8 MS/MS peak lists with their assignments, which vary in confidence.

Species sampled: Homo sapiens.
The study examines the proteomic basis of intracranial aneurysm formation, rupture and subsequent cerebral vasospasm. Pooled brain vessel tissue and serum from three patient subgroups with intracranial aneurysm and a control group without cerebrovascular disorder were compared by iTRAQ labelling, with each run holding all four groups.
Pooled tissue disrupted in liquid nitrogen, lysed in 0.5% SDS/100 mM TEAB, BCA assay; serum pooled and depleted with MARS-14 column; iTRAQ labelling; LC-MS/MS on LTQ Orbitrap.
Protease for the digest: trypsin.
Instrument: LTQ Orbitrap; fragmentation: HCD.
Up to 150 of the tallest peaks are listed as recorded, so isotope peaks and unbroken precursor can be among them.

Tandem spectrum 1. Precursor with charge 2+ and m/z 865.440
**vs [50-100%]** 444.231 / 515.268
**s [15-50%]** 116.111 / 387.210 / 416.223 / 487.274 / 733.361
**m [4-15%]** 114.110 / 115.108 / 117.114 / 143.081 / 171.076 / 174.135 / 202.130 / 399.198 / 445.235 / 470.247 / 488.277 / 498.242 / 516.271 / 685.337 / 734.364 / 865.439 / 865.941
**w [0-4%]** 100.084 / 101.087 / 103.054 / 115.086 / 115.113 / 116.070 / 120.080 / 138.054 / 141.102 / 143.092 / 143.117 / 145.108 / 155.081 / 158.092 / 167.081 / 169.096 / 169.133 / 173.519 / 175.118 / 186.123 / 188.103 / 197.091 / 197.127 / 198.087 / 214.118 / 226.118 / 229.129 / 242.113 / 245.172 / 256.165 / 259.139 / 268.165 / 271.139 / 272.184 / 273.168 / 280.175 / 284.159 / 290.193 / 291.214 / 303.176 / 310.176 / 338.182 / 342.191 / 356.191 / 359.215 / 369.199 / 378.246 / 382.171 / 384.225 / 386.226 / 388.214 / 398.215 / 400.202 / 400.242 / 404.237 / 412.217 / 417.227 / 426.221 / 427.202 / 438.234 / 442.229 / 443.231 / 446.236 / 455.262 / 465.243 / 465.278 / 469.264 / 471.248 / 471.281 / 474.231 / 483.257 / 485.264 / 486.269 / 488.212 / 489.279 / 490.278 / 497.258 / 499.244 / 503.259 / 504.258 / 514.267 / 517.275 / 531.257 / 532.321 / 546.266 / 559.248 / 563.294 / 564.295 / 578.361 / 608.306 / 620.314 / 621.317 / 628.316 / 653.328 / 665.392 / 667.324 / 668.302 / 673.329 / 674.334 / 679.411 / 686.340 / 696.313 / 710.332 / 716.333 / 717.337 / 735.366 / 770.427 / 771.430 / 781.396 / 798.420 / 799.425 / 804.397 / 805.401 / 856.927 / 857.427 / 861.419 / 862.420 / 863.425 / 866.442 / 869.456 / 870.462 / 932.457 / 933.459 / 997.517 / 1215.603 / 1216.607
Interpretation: [iTRAQ4plex]-GANGAP[Oxidation]GIAGAP[Oxidation]GFP[Oxidation]GAR [0.75]
Peaks accounted for:
  175.118 y1
  303.176 y3
  416.223 y4
  563.294 y5
  620.314 y6
  733.361 y7
  804.397 y8
  861.419 y9
  932.457 y10
  1215.603 y13
  608.306 y13++
  202.130 b1
  273.168 b2
  387.210 b3
  444.231 b4
  515.268 b5
  628.316 b6
  685.337 b7
  798.420 b8
  869.456 b9
  997.517 b11
  158.092 y1-NH3
  229.129 y2-NH3
  398.215 y4-H2O
  399.198 y4-NH3
  546.266 y5-NH3
  716.333 y7-NH3
  369.199 b3-H2O
  426.221 b4-H2O
  427.202 b4-NH3
  497.258 b5-H2O
  498.242 b5-NH3
  667.324 b7-H2O
  781.396 b8-NH3
  174.135 a1
  245.172 a2
  359.215 a3
  487.274 a5
  770.427 a8
  856.927 precursor-NH3++
  865.439 precursor++
  143.081 internal-P[Oxidation]G-CO
  171.076 internal-P[Oxidation]G
  242.113 internal-GAP[Oxidation]
  284.159 internal-P[Oxidation]GI
  412.217 internal-P[Oxidation]GIAG
  483.257 internal-P[Oxidation]GIAGA
  488.212 internal-P[Oxidation]GFP[Oxidation]G
  559.248 internal-P[Oxidation]GFP[Oxidation]GA
  120.080 imm F
  145.108 tag ion
  114.110 reporter ion
  115.108 reporter ion
  115.113 reporter ion
  116.111 reporter ion
  117.114 reporter ion
  388.214 b3 13C
  400.202 y4-NH3 13C
  417.227 y4 13C
  445.235 b4 13C
  446.236 b4 13C2
  488.277 a5 13C
  489.279 a5 13C2
  499.244 b5-NH3 13C
  516.271 b5 13C
  517.275 b5 13C2
  564.295 y5 13C
  621.317 y6 13C
  686.340 b7 13C
  717.337 y7-NH3 13C
  734.364 y7 13C
  735.366 y7 13C2
  771.430 a8 13C
  799.425 b8 13C
  805.401 y8 13C
  857.427 precursor-NH3++ 13C
  862.420 y9 13C
  863.425 y9 13C2
  865.941 precursor++ 13C
  866.442 precursor++ 13C2
  870.462 b9 13C
  933.459 y10 13C
  1216.607 y13 13C

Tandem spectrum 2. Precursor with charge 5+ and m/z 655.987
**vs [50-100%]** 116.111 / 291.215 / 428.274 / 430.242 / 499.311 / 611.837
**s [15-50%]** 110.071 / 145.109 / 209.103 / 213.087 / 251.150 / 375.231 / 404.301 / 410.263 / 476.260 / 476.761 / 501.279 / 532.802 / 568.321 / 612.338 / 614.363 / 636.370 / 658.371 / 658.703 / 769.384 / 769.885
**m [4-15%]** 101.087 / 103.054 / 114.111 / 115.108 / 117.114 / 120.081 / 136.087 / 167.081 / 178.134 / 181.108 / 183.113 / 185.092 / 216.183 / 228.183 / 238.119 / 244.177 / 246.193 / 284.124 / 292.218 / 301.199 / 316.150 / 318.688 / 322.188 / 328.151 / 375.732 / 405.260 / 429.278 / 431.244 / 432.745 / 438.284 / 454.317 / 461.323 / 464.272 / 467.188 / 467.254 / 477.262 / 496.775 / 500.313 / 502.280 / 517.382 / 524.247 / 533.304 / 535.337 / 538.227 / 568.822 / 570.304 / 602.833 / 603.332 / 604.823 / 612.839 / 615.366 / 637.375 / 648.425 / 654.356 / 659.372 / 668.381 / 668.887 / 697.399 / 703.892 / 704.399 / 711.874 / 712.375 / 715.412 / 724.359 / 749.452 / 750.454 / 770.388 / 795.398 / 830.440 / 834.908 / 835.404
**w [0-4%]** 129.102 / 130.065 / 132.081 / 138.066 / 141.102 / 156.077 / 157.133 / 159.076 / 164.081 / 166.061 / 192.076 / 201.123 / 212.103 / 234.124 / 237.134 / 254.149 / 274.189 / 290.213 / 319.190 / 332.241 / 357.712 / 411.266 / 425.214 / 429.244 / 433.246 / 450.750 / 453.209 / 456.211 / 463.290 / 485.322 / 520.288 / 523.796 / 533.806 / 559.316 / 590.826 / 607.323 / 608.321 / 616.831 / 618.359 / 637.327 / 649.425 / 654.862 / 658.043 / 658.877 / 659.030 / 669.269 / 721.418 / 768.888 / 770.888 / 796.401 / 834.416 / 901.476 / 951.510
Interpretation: [iTRAQ4plex]-VGEAFALTGRYSGK[iTRAQ4plex]PK[iTRAQ4plex]PK[iTRAQ4plex]VSWFK[iTRAQ4plex] as its M+2 isotope [0.60]
Peaks accounted for:
  291.215 y1
  438.284 y2
  244.177 b1
  301.199 b2
  430.242 b3
  501.279 b4
  274.189 y1-NH3
  216.183 a1
  433.246 internal-FALT
  120.081 imm F
  145.109 tag ion
  114.111 reporter ion
  115.108 reporter ion
  116.111 reporter ion
  117.114 reporter ion
  292.218 y1 13C
  431.244 b3 13C
  502.280 b4 13C

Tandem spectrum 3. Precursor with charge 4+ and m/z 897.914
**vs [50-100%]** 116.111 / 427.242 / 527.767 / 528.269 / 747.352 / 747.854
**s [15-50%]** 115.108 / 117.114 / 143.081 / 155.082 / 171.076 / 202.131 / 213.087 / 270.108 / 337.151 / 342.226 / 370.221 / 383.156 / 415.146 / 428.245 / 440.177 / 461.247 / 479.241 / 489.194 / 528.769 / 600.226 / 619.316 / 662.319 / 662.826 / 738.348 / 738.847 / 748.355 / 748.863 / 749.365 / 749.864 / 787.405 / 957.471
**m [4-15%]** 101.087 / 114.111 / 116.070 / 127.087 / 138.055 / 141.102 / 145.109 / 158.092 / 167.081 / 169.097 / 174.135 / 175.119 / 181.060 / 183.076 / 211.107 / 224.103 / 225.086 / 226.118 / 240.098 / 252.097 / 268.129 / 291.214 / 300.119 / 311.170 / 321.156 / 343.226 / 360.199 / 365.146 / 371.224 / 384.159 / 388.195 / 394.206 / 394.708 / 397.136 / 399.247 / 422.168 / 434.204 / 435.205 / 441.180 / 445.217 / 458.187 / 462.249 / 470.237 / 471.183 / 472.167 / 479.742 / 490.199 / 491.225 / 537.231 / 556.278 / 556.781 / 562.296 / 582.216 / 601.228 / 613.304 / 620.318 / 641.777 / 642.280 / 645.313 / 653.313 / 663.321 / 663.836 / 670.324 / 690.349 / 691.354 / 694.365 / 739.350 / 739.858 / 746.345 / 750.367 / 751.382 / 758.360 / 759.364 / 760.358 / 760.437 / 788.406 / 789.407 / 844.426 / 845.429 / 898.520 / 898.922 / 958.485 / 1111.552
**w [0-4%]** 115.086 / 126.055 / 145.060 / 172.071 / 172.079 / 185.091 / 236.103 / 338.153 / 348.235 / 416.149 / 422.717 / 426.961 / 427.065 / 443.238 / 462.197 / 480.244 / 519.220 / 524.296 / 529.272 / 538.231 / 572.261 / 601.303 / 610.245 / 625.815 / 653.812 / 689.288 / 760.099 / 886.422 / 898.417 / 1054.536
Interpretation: [iTRAQ4plex]-GPAGP[Oxidation]P[Oxidation]GGP[Oxidation]GDK[iTRAQ4plex]GDP[Oxidation]GEDGQP[Oxidation]GPDGPP[Oxidation]GPAGTTGQR [0.40]
Peaks accounted for:
  175.119 y1
  360.199 y3
  461.247 y4
  562.296 y5
  619.316 y6
  690.349 y7
  787.405 y8
  394.206 y8++
  844.426 y9
  422.717 y9++
  957.471 y10
  479.241 y10++
  1054.536 y11
  527.767 y11++
  1111.552 y12
  556.278 y12++
  662.319 y14++
  747.352 y16++
  202.131 b1
  370.221 b3
  427.242 b4
  691.354 b13++
  158.092 y1-NH3
  443.238 y4-H2O
  601.303 y6-H2O
  470.237 y10-H2O++
  653.313 y14-H2O++
  738.348 y16-H2O++
  174.135 a1
  342.226 a3
  399.247 a4
  127.087 internal-GP-CO
  141.102 internal-PA-CO
  143.081 internal-GP[Oxidation]-CO
  155.082 internal-GP
  169.097 internal-PA
  171.076 internal-GP[Oxidation]
  185.091 internal-PD-CO
  211.107 internal-PP[Oxidation]
  213.087 internal-PD
  226.118 internal-PAG
  268.129 internal-P[Oxidation]GP
  270.108 internal-GPD
  300.119 internal-P[Oxidation]GE
  383.156 internal-P[Oxidation]GPD
  415.146 internal-DP[Oxidation]GE
  440.177 internal-P[Oxidation]GPDG
  472.167 internal-P[Oxidation]GEDG
  537.231 internal-P[Oxidation]GPDGP
  600.226 internal-P[Oxidation]GEDGQ
  145.109 tag ion
  114.111 reporter ion
  115.108 reporter ion
  116.111 reporter ion
  117.114 reporter ion
  172.079 internal-GP[Oxidation] 13C
  343.226 a3 13C
  371.224 b3 13C
  384.159 internal-P[Oxidation]GPD 13C
  394.708 y8++ 13C
  416.149 internal-DP[Oxidation]GE 13C
  428.245 b4 13C
  441.180 internal-P[Oxidation]GPDG 13C
  462.249 y4 13C
  479.742 y10++ 13C
  480.244 y10++ 13C2
  528.269 y11++ 13C
  528.769 y11++ 13C2
  529.272 y11++ 13C3
  538.231 internal-P[Oxidation]GPDGP 13C
  556.781 y12++ 13C
  601.228 internal-P[Oxidation]GEDGQ 13C
  620.318 y6 13C
  653.812 y14-H2O++ 13C
  662.826 y14++ 13C
  738.847 y16-H2O++ 13C
  739.350 y16-H2O++ 13C2
  739.858 y16-H2O++ 13C3
  747.854 y16++ 13C
  748.355 y16++ 13C2
  748.863 y16++ 13C3
  788.406 y8 13C
  789.407 y8 13C2
  845.429 y9 13C

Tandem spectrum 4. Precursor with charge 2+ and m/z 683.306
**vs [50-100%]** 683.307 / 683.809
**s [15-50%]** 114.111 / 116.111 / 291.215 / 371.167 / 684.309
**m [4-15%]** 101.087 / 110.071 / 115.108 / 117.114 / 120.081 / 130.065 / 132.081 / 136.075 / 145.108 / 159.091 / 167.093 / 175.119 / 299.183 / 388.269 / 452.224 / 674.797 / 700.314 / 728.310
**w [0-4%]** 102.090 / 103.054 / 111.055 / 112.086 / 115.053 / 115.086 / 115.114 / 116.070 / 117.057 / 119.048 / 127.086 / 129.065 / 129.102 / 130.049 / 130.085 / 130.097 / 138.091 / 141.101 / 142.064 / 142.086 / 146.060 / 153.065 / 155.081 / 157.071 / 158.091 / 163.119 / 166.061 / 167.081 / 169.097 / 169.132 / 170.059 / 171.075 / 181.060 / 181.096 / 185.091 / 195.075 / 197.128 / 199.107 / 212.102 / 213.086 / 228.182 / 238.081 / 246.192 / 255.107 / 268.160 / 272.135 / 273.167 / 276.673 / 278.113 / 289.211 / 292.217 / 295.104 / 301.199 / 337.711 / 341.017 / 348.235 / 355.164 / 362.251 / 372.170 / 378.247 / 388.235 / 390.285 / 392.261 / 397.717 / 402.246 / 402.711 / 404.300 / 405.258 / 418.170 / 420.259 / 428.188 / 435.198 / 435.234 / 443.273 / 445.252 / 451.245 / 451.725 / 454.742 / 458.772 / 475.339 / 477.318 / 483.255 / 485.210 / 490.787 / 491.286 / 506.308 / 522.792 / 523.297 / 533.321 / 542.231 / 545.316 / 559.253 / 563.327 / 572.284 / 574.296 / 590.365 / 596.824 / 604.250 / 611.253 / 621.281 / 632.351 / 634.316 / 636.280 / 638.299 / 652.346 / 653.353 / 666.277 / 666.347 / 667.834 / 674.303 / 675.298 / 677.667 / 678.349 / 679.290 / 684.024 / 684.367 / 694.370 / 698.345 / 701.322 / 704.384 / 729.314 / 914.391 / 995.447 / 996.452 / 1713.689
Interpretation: [iTRAQ4plex]-ED[Dehydrated]GGGWWYNR [0.50]; [iTRAQ4plex]-E[Dehydrated]DGGGWWYNR [0.40]
Positional isomers that this scan does not fully resolve.
Peaks accounted for (best match):
  175.119 y1
  452.224 y3
  638.299 y4
  995.447 y8
  371.167 b2
  428.188 b3
  485.210 b4
  542.231 b5
  728.310 b6
  914.391 b7
  158.091 y1-NH3
  272.135 y2-NH3
  435.198 y3-NH3
  621.281 y4-NH3
  700.314 a6
  674.303 precursor-H2O++
  674.797 precursor-NH3++
  683.307 precursor++
  112.086 imm R-NH3
  136.075 imm Y
  159.091 imm W
  145.108 tag ion
  114.111 reporter ion
  115.108 reporter ion
  115.114 reporter ion
  116.111 reporter ion
  117.114 reporter ion
  372.170 b2 13C
  675.298 precursor-NH3++ 13C
  683.809 precursor++ 13C
  684.309 precursor++ 13C2
  701.322 a6 13C
  729.314 b6 13C
  996.452 y8 13C

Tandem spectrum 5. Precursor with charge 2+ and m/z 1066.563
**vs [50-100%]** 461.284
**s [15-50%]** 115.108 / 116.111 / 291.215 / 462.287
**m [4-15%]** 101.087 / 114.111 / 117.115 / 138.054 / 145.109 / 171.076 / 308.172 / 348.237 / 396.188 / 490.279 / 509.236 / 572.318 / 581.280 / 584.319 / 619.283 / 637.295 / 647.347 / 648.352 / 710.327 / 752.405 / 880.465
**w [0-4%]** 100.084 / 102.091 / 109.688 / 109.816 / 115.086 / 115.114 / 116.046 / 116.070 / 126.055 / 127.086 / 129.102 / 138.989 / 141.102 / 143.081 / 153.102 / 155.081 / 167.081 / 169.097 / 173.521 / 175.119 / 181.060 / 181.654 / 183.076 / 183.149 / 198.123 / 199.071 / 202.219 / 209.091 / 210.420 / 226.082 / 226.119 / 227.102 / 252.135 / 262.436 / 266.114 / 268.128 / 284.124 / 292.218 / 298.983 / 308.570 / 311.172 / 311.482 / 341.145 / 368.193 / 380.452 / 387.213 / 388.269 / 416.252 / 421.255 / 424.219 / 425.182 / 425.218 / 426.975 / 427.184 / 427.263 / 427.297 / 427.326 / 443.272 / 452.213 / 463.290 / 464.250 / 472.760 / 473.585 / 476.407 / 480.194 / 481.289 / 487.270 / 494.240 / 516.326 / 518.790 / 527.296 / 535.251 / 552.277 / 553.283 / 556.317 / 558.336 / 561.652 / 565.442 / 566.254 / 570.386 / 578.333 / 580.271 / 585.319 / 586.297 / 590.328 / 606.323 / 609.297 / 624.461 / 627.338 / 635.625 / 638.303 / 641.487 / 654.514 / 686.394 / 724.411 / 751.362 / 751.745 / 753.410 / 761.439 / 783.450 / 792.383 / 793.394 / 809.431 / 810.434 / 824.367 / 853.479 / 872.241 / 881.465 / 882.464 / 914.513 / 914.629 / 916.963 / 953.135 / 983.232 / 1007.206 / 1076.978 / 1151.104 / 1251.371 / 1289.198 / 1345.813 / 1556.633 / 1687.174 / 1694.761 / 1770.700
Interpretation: [iTRAQ4plex]-VGP[Oxidation]P[Oxidation]GPAGAP[Oxidation]GPAGPLGEP[Oxidation]GK[iTRAQ4plex] [0.65]
Peaks accounted for:
  291.215 y1
  348.237 y2
  461.284 y3
  590.328 y4
  647.347 y5
  914.513 y8
  527.296 b4
  584.319 b5
  752.405 b7
  809.431 b8
  880.465 b9
  443.272 y3-H2O
  572.318 y4-H2O
  724.411 a7
  127.086 internal-GP-CO
  141.102 internal-PA-CO
  143.081 internal-GP[Oxidation]-CO
  155.081 internal-GP
  169.097 internal-PA
  171.076 internal-GP[Oxidation]
  226.119 internal-GPA
  227.102 internal-P[Oxidation]P[Oxidation]
  268.128 internal-P[Oxidation]GP
  284.124 internal-GP[Oxidation]P[Oxidation]
  341.145 internal-GP[Oxidation]P[Oxidation]G
  396.188 internal-P[Oxidation]GPAG
  452.213 internal-P[Oxidation]P[Oxidation]GPA
  509.236 internal-P[Oxidation]P[Oxidation]GPAG
  145.109 tag ion
  114.111 reporter ion
  115.108 reporter ion
  115.114 reporter ion
  116.111 reporter ion
  117.115 reporter ion
  292.218 y1 13C
  462.287 y3 13C
  463.290 y3 13C2
  585.319 b5 13C
  648.352 y5 13C
  753.410 b7 13C
  810.434 b8 13C
  881.465 b9 13C
  882.464 b9 13C2

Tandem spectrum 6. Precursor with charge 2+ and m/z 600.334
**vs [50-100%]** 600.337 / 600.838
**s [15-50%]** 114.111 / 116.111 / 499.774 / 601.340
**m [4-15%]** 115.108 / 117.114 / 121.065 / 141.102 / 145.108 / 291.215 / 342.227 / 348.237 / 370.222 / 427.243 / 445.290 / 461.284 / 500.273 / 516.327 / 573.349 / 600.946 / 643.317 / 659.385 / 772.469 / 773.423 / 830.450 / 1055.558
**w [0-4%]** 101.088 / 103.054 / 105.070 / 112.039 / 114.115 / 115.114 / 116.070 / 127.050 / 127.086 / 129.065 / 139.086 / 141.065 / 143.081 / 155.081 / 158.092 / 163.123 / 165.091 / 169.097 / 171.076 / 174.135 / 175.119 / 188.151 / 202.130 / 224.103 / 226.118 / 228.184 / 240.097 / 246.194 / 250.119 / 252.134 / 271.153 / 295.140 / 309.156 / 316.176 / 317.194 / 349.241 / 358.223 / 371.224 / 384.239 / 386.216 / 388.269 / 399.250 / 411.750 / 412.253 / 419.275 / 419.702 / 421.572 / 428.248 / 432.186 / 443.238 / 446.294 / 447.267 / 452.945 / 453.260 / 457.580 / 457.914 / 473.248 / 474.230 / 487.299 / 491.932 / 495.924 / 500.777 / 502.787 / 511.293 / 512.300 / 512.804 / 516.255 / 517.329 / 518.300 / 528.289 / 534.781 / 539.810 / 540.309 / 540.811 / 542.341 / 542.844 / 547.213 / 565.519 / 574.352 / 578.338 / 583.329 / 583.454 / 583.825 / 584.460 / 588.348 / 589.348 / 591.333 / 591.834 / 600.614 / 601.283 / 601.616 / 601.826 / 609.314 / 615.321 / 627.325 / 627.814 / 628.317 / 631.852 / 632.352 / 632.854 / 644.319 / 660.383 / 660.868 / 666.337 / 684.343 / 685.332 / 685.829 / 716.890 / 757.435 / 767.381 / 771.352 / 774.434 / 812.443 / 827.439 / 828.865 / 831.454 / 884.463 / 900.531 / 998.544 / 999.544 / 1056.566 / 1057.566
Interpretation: [iTRAQ4plex]-GPAGP[Oxidation]SGPAGK[iTRAQ4plex] [0.70]
Peaks accounted for:
  291.215 y1
  348.237 y2
  419.275 y3
  516.327 y4
  573.349 y5
  773.423 y7
  830.450 y8
  998.544 y10
  499.774 y10++
  202.130 b1
  370.222 b3
  427.243 b4
  627.325 b6
  684.343 b7
  812.443 y8-H2O
  884.463 y9-NH3
  609.314 b6-H2O
  666.337 b7-H2O
  174.135 a1
  342.227 a3
  399.250 a4
  591.333 precursor-H2O++
  600.337 precursor++
  226.118 internal-PAG
  145.108 tag ion
  114.111 reporter ion
  114.115 reporter ion
  115.108 reporter ion
  115.114 reporter ion
  116.111 reporter ion
  117.114 reporter ion
  349.241 y2 13C
  371.224 b3 13C
  428.248 b4 13C
  500.273 y10++ 13C
  500.777 y10++ 13C2
  517.329 y4 13C
  574.352 y5 13C
  591.834 precursor-H2O++ 13C
  600.838 precursor++ 13C
  601.340 precursor++ 13C2
  831.454 y8 13C
  999.544 y10 13C

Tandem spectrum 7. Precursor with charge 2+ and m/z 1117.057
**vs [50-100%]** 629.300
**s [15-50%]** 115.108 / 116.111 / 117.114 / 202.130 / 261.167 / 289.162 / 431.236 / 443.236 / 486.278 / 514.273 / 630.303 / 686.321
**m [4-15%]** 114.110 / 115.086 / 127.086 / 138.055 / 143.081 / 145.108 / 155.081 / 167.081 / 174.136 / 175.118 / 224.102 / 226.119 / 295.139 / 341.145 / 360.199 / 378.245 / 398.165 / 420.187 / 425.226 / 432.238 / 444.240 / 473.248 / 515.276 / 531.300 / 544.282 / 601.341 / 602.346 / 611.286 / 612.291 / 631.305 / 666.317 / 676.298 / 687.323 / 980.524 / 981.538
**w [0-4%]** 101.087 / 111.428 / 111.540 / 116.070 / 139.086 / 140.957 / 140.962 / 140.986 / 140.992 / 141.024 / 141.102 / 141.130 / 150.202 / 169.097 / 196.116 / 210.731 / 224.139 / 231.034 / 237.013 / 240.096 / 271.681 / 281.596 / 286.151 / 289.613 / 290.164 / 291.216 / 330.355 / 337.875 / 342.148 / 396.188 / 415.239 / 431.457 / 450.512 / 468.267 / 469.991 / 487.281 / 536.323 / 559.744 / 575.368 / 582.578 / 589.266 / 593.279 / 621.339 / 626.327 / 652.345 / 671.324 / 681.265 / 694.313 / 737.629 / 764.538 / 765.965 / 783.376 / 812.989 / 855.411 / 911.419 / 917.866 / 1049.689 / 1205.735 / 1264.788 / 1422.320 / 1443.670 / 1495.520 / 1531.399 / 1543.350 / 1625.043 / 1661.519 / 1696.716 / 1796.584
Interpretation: [iTRAQ4plex]-GSPGADGPAGAP[Oxidation]GTPGPQGIAGQR [0.70]
Peaks accounted for:
  175.118 y1
  360.199 y3
  431.236 y4
  601.341 y6
  980.524 y10
  626.327 y13++
  202.130 b1
  289.162 b2
  443.236 b4
  514.273 b5
  629.300 b6
  686.321 b7
  783.376 b8
  286.151 y2-NH3
  425.226 b4-H2O
  611.286 b6-H2O
  174.136 a1
  261.167 a2
  415.239 a4
  486.278 a5
  127.086 internal-PG-CO
  141.102 internal-PA-CO
  155.081 internal-PG
  169.097 internal-PA
  226.119 internal-PQ
  341.145 internal-PGAD
  398.165 internal-PGADG
  145.108 tag ion
  114.110 reporter ion
  115.108 reporter ion
  116.111 reporter ion
  117.114 reporter ion
  290.164 b2 13C
  342.148 internal-PGAD 13C
  432.238 y4 13C
  444.240 b4 13C
  487.281 a5 13C
  515.276 b5 13C
  602.346 y6 13C
  612.291 b6-H2O 13C
  630.303 b6 13C
  631.305 b6 13C2
  687.323 b7 13C

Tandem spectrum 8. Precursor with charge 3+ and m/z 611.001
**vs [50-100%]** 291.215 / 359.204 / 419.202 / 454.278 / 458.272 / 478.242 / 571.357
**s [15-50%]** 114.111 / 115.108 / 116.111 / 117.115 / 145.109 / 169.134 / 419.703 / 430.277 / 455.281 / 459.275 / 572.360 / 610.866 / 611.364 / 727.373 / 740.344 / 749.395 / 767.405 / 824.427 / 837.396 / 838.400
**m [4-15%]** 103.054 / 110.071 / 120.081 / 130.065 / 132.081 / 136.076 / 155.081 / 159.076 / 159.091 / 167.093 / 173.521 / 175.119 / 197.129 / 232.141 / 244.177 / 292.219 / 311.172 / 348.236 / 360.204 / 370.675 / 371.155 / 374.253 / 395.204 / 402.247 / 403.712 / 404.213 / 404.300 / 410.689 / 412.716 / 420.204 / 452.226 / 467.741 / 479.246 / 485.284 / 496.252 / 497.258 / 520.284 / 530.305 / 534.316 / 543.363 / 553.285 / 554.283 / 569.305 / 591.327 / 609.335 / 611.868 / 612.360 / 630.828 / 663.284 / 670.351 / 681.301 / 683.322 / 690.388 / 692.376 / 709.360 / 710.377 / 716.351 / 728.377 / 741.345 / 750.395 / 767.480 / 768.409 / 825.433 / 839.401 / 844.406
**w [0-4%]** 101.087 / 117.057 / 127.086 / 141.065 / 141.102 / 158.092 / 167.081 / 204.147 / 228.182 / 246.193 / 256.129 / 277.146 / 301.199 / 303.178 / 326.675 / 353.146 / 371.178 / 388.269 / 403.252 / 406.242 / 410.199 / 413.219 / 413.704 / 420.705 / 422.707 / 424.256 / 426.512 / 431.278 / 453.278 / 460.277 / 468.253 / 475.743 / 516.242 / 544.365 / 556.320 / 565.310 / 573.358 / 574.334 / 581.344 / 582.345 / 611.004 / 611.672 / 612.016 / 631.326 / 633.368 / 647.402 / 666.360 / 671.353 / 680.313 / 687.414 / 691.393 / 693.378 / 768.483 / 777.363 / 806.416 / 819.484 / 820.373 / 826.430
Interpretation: [iTRAQ4plex]-VDVIPVNLPGEH[Carbamidomethyl]GQR [0.55]; [iTRAQ4plex]-VDVIPVNLPGE[Carbamidomethyl]HGQR [0.15]
Positional isomers that this scan does not fully resolve.
Peaks accounted for (best match):
  175.119 y1
  303.178 y2
  683.322 y5
  740.344 y6
  370.675 y6++
  837.396 y7
  419.202 y7++
  475.743 y8++
  630.828 y11++
  244.177 b1
  359.204 b2
  458.272 b3
  571.357 b4
  767.480 b6
  158.092 y1-NH3
  820.373 y7-NH3
  410.199 y7-H2O++
  410.689 y7-NH3++
  430.277 a3
  543.363 a4
  611.004 precursor+++
  311.172 internal-PVN
  424.256 internal-IPVN
  663.284 internal-PGEH[Carbamidomethyl]GQ
  110.071 imm H
  145.109 tag ion
  114.111 reporter ion
  115.108 reporter ion
  116.111 reporter ion
  117.115 reporter ion
  360.204 b2 13C
  371.178 y6++ 13C
  419.703 y7++ 13C
  420.204 y7++ 13C2
  420.705 y7++ 13C3
  431.278 a3 13C
  459.275 b3 13C
  460.277 b3 13C2
  544.365 a4 13C
  572.360 b4 13C
  573.358 b4 13C2
  631.326 y11++ 13C
  741.345 y6 13C
  768.483 b6 13C
  838.400 y7 13C
  839.401 y7 13C2